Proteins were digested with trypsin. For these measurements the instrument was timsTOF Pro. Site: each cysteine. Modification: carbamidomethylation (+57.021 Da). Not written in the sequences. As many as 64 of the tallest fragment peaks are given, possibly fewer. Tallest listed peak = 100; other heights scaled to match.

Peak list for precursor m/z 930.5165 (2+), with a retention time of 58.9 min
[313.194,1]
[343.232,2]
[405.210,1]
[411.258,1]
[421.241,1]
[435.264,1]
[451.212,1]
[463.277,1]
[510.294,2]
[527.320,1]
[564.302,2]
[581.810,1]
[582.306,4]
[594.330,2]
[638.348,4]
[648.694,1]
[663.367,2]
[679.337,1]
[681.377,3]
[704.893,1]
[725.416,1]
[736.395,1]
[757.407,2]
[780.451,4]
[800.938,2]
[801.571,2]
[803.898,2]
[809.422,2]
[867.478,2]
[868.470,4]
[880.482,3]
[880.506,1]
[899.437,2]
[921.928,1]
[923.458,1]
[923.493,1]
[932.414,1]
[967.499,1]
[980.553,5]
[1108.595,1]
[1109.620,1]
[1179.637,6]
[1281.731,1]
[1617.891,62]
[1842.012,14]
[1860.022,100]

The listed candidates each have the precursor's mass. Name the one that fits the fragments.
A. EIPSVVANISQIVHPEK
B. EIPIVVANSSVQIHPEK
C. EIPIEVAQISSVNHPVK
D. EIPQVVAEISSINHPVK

Candidate C. Matched b and y ions per candidate: 1 for A, 2 for B, 11 for C and 3 for D.

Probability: 0.99
Peak annotations: 343.232 y3 | 435.264 b4-18 | 564.302 b5-18 | 581.810 y11-17^2+ | 582.306 b5 | 594.330 y5 | 638.348 internal PIEVAQ | 663.367 b6-18 | 681.377 b6 | 780.451 y7 | 800.938 y15-17^2+ | 867.478 y8 | 880.482 b8 | 980.553 y9 | 1108.595 y10 | 1179.637 y11 | 1617.891 y15 | 1860.022 prec